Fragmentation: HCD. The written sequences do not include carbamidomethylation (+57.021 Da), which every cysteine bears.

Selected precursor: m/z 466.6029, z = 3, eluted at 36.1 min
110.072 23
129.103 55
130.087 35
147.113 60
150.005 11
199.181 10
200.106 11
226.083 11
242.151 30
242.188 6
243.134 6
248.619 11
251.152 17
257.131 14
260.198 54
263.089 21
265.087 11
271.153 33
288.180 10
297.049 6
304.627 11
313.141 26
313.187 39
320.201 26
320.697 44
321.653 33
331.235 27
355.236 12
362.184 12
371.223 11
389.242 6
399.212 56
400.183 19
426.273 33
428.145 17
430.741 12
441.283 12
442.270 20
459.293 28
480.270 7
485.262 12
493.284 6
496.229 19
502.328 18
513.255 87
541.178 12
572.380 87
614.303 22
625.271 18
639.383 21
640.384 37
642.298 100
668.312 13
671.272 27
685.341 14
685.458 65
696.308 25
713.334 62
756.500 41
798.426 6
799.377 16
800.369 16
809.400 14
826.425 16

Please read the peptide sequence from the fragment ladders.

Precursor neutral mass is 1396.787 Da (m/z 466.6029, charge state 3+).

The y series goes from the C-terminus, and its starting value is water plus a proton (19.018):
y1 147.113: +128.095 = K
y2 260.198: +113.085 = L/I
y3 331.235: +71.037 = A
y4 459.293: +128.058 = Q
y5 572.380: +113.087 = L/I
y6 685.458: +113.078 = L/I
y7 756.500: +71.042 = A
What is left from the last y ion to MH+: 641.29 = an open gap

Stepping through the b ions from the N-terminus, beginning from a proton (1.007):
b2 271.153: +270.146 = a gap, perhaps N + R
b3 399.212: +128.059 = Q
b4 513.255: +114.043 = N
b5 642.298: +129.043 = E
b6 713.334: +71.036 = A
b7 826.425: +113.091 = L/I

Putting the steps together: <270.146>QNEALLQALK. This is not a full sequence. L = Leu or Ile.

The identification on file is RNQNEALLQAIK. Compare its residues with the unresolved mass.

270.146 Da is RN, whose residues add up to 270.144.
Its calculated mass is 1396.779 Da, and the precursor gives 1396.787.

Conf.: 0.99
Identified fragments: 129.103 (y1-H2O); 130.087 (y1-NH3); 147.113 (y1); 200.106 (internal QA); 242.151 (internal LQ); 242.188 (y2-H2O); 248.619 (b4-NH3(2+)); 257.131 (b4(2+)); 260.198 (y2); 271.153 (b2); 313.141 (b5-NH3(2+)); 313.187 (internal LQA); 321.653 (b5(2+)); 331.235 (y3); 355.236 (internal LLQ); 399.212 (b3); 426.273 (internal ALLQ); 441.283 (y4-H2O); 442.270 (y4-NH3); 459.293 (y4); 485.262 (a4); 496.229 (b4-NH3); 513.255 (b4); 572.380 (y5); 614.303 (a5); 625.271 (b5-NH3); 642.298 (b5); 685.341 (a6); 685.458 (y6); 696.308 (b6-NH3); 713.334 (b6); 756.500 (y7); 798.426 (a7); 809.400 (b7-NH3); 826.425 (b7)